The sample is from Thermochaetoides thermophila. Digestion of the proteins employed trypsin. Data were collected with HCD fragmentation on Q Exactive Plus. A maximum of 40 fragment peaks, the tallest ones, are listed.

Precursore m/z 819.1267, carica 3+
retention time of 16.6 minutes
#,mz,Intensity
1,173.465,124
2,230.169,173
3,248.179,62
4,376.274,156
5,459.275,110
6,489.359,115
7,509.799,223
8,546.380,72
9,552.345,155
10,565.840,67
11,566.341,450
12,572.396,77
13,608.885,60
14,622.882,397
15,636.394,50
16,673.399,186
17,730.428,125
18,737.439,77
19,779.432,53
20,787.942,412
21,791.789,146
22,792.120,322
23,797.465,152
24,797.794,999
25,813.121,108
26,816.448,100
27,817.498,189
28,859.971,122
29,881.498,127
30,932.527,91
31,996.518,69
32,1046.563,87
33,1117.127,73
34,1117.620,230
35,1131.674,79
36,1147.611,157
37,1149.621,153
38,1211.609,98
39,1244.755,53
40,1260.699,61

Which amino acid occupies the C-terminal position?
K = lysine.

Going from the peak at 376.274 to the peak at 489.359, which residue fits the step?
Gap of 113.085 observed, consistent with residue mass 113.084 for leucine or isoleucine (L/I).

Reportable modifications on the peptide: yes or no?
Yes, it is modified: a TMT 6/10/11-plex tag on the N-terminus, a TMT 6/10/11-plex tag on K3, oxidation on M15 and a TMT 6/10/11-plex tag on K17.

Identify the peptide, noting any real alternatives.
[TMT6plex]-SGK[TMT6plex]GETIITNDGSTM[Oxidation]LK[TMT6plex]
Certainty: confident

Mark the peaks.
230.169 cleaved tag, 376.274 y1, 459.275 b5(2+), 489.359 y2, 509.799 b6(2+), 566.341 b7(2+), 572.396 y3-64, 622.882 b8(2+), 636.394 y3, 673.399 b9(2+), 730.428 b10(2+), 737.439 y4, 779.432 b11-17(2+), 787.942 b11(2+), 797.794 precursor-64(3+), 813.121 precursor-18(3+), 816.448 b12(2+), 817.498 y6-64, 859.971 b13(2+), 881.498 y6, 932.527 y7-64, 996.518 y7, 1046.563 y8-64, 1131.674 b7, 1147.611 y9-64, 1211.609 y9, 1244.755 b8, 1260.699 y10-64

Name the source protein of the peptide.
T-complex protein 1 subunit delta (CTHT_0054460, G0SBR0, Chaetomium thermophilum), residues 79 to 95.